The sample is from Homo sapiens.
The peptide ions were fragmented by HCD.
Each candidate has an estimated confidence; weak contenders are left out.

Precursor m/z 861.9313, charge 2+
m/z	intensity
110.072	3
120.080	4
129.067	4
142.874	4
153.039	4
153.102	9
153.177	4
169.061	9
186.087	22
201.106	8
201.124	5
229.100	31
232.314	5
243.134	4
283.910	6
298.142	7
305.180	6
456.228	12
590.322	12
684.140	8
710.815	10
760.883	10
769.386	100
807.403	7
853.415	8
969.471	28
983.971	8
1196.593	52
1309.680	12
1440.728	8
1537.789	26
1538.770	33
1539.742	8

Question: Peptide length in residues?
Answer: It has 15 residues.

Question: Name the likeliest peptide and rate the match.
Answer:
* GQPMINLYTDRETGK 99%

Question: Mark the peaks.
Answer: {"305.180": "y3", "590.322": "y5", "969.471": "y8", "1196.593": "y10", "1309.680": "y11", "1440.728": "y12", "1537.789": "y13", "769.386": "y13 2+", "186.087": "b2", "760.883": "y13-NH3 2+", "169.061": "b2-NH3", "853.415": "p-NH3 2+", "201.106": "internal-PM-CO", "229.100": "internal-PM", "456.228": "internal-PMIN"}

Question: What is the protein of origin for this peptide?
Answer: RNA-binding protein FUS (FUS, P35637), residues 318 to 332.